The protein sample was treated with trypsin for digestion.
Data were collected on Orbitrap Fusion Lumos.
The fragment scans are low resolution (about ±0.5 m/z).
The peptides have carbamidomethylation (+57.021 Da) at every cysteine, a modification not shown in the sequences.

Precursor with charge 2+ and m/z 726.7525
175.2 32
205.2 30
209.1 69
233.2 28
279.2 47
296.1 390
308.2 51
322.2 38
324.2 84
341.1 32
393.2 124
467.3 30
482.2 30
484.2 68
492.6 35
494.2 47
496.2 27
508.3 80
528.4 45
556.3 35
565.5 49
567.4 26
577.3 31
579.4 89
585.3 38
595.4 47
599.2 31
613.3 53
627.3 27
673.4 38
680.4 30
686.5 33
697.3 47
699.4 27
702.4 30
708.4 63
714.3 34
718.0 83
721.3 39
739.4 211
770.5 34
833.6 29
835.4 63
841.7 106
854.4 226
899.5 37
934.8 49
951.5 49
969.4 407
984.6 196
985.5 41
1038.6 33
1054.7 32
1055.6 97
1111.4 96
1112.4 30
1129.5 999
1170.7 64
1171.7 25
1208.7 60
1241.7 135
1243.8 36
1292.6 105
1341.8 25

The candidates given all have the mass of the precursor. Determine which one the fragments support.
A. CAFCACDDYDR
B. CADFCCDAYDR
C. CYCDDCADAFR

Candidate C: CYCDDCADAFR. Ion matches (b and y): 3 for A, 3 for B and 15 for C.

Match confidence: confident
Annotated peaks: 175.2 (y1), 296.1 (a2), 322.2 (y2), 324.2 (b2), 393.2 (y3), 484.2 (b3), 508.3 (y4), 565.5 (y9 2+), 579.4 (y5), 599.2 (b4), 714.3 (b5), 718.0 (p-H2O 2+), 721.3 (y6-H2O), 739.4 (y6), 854.4 (y7), 951.5 (y8-H2O), 969.4 (y8), 1111.4 (y9-H2O), 1129.5 (y9), 1292.6 (y10)